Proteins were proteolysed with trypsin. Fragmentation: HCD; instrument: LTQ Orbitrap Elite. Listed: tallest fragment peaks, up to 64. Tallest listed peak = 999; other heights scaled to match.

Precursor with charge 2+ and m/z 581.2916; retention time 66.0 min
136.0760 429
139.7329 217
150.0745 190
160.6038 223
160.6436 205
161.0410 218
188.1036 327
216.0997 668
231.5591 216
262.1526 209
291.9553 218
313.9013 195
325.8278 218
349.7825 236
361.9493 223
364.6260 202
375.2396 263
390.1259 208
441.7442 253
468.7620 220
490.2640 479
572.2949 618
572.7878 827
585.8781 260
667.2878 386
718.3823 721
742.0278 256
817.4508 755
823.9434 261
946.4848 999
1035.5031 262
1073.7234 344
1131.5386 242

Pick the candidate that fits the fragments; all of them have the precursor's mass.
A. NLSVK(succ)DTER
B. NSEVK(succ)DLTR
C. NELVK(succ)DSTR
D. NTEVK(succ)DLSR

NTEVK(succ)DLSR, choice D. Matched fragment ions of the b and y series: 0 for A, 0 for B, 0 for C and 7 for D.

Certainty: 90%
Interpreted peaks: y2 = 262.1526; y3 = 375.2396; y4 = 490.2640; y5 = 718.3823; y6 = 817.4508; y7 = 946.4848; b2 = 216.0997; a2 = 188.1036; precursor-H2O(2+) = 572.2949; precursor-NH3(2+) = 572.7878